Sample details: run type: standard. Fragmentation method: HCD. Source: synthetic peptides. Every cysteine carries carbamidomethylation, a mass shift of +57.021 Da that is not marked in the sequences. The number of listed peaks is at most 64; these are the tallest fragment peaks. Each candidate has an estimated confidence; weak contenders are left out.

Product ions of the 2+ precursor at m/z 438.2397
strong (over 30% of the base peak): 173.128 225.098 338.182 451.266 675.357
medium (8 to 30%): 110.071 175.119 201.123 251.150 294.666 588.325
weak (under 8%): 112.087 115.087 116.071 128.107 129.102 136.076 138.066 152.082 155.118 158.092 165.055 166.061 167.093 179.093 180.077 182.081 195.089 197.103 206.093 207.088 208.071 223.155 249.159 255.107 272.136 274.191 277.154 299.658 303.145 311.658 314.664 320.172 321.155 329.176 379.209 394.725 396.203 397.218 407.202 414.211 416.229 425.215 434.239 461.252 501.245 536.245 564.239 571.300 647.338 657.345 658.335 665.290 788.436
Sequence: SLSHLYR, probability 99%
Formula: C39H62N12O11 | Mass error: -1.4 ppm | Share of listed intensity explained: 89% | Backbone bonds with an ion: 6 of 6 | Observed mass: 874.465 Da | Residues whose order the peaks leave open: none
Assigned peaks: immonium H at 110.071, immonium R-NH3 at 112.087, immonium Y at 136.076, y1-NH3+ at 158.092, a2+ at 173.128, y1+ at 175.119, internal SH-CO at 197.103, b2+ at 201.123, internal SH-H2O at 207.088, internal HL-CO at 223.155, internal SH at 225.098, internal LY-CO at 249.159, internal HL at 251.150, internal LY at 277.154, y4++ at 294.666, y2-H2O+ at 320.172, y2-NH3+ at 321.155, y5-H2O++ at 329.176, y2+ at 338.182, y6++ at 394.725, a4+ at 397.218, b4-H2O+ at 407.202, internal HLY at 414.211, b4+ at 425.215, y3-NH3+ at 434.239, y3+ at 451.266, internal SHLY at 501.245, y4-NH3+ at 571.300, y4+ at 588.325, y5-H2O+ at 657.345, y5-NH3+ at 658.335, y5+ at 675.357, y6+ at 788.436